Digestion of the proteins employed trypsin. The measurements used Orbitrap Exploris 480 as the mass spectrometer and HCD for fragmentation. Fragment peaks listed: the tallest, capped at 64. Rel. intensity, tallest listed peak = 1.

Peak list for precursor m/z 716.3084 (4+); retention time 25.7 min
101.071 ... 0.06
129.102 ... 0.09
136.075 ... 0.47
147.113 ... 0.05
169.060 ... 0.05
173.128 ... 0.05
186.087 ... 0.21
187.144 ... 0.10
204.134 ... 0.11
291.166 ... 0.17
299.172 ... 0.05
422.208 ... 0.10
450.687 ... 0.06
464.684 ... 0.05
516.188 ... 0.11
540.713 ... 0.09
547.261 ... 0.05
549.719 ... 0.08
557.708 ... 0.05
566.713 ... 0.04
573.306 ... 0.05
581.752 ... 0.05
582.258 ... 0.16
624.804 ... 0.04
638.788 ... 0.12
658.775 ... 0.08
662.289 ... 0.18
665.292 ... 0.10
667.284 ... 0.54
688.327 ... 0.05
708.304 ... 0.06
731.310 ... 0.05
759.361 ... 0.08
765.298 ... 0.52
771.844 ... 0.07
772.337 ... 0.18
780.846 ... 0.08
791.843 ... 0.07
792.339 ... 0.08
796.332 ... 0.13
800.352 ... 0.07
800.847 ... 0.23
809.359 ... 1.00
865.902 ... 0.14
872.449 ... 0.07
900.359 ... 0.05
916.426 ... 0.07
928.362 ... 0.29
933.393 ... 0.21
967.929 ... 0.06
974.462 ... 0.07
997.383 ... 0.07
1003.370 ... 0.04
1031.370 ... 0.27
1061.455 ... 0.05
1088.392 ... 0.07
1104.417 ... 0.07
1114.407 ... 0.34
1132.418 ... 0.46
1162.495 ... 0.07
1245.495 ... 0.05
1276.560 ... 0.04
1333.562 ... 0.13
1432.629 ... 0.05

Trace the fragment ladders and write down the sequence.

For precursor m/z 716.3084 and charge 4+: neutral mass 2861.204 Da.

y-ion series, C-terminus onward, starting at 19.018 (water plus a proton):
y1 147.113: +128.095 = K
y2 204.134: +57.021 = G
y3 291.166: +87.032 = S
y4 422.208: +131.042 = M
y6 665.292: +243.084 = tentatively D + Q, or E + N, or G + W, order unknown
y7 796.332: +131.040 = M
y8 933.393: +137.061 = H
y9 1061.455: +128.062 = Q
y10 1162.495: +101.040 = T
y12 1333.562: +171.067 = tentatively G + N, order unknown
y13 1432.629: +99.067 = V
From the final y ion to the whole peptide (MH+): 1429.58 = a gap of unknown composition

For the b series, read from the N-terminus and start from a proton (1.007):
b 547.261: +546.254 = a gap of unknown composition
b 662.289: +115.028 = D
b 765.298: +103.009 = C
b 928.362: +163.064 = Y
b 1031.370: +103.008 = C
b 1132.418: +101.048 = T
b 1245.495: +113.077 = L/I

b 1245.495 plus y 1432.629 differs from the neutral mass plus two protons by 185.10 = tentatively A + N, or G + Q, order unknown

From these steps alone: [546.254]DCYCTL[185.10]V[171.067]TQHM[243.084]MSGK. L stands for leucine or isoleucine, which have the same mass.

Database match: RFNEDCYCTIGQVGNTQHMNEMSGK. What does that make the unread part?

546.254 Da is RFNE, whose residues add up to 546.255.
185.10 Da is GQ, whose residues add up to 185.080.
171.067 Da is GN, whose residues add up to 171.064.
243.084 Da is NE, whose residues add up to 243.086.
The whole peptide comes to 2861.199 Da, against 2861.204 measured.

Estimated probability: 99%
Ions assigned:
m/z 809.359: y15(2+)
m/z 667.284: y12(2+)
m/z 765.298: b6
m/z 136.075: immonium Y
m/z 1132.418: b9
m/z 1114.407: b9-H2O
m/z 928.362: b7
m/z 1031.370: b8
m/z 800.847: y15-NH3(2+)
m/z 933.393: y8
m/z 186.087: int. GQ
m/z 662.289: b5
m/z 772.337: y14-NH3(2+)
m/z 291.166: y3
m/z 865.902: y16(2+)
m/z 796.332: y7
m/z 1333.562: y12
m/z 516.188: b8(2+)
m/z 204.134: y2
m/z 665.292: y6
m/z 422.208: y4
m/z 129.102: y1-H2O
m/z 780.846: y14(2+)
m/z 658.775: y12-NH3(2+)
m/z 800.352: y15-H2O(2+)
m/z 916.426: y17(2+)
m/z 1104.417: a9
m/z 1162.495: y10
m/z 771.844: y14-H2O(2+)
m/z 708.304: y13-NH3(2+)
m/z 967.929: y18(2+)
m/z 101.071: immonium Q
m/z 147.113: y1
m/z 1245.495: b10
m/z 464.684: b7(2+)
m/z 557.708: b9-H2O(2+)
m/z 1061.455: y9
m/z 581.752: y10(2+)
m/z 547.261: b4
m/z 299.172: int. IGQ
m/z 1432.629: y13
m/z 566.713: b9(2+)
m/z 1003.370: a8